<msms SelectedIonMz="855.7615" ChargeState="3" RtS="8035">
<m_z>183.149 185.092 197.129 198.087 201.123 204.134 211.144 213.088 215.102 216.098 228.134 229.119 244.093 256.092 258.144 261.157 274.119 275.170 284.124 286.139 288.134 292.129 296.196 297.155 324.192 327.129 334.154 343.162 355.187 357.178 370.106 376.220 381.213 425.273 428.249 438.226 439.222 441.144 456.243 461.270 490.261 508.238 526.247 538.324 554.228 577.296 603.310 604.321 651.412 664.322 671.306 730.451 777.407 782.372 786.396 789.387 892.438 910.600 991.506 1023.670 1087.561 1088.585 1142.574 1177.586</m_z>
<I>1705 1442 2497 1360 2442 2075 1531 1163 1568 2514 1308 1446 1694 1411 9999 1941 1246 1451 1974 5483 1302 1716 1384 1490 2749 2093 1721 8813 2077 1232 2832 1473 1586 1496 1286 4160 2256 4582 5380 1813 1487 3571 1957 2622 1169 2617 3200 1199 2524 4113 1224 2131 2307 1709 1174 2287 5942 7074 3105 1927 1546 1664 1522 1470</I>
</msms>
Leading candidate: [Carbamidomethyl]-DLGIFWLNAAETWVDISSNTAGK (0.70); anything else (0.30)
Assigned peaks: y2 at 204.134, y3 at 275.170, y4 at 376.220, y5 at 490.261, y6 at 577.296, y7 at 664.322, y8 at 777.407, y9 at 892.438, y10 at 991.506, y11 at 1177.586, b2 at 286.139, b3 at 343.162, b4 at 456.243, b5 at 603.310, b6 at 789.387, b9 at 1087.561, a2 at 258.144, a4 at 428.249

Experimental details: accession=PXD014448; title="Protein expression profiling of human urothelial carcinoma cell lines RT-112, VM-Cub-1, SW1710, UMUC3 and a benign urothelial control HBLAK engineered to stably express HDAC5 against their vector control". Organism(s): Homo sapiens. The sample: strain: HBLAK; material: cultured cells; genotype: empty vector control; health: benign urothelial; medium: CnT-Prime epithelial culture medium. The peptides come from proteins digested with trypsin. Spectra were recorded on Q Exactive using HCD fragmentation.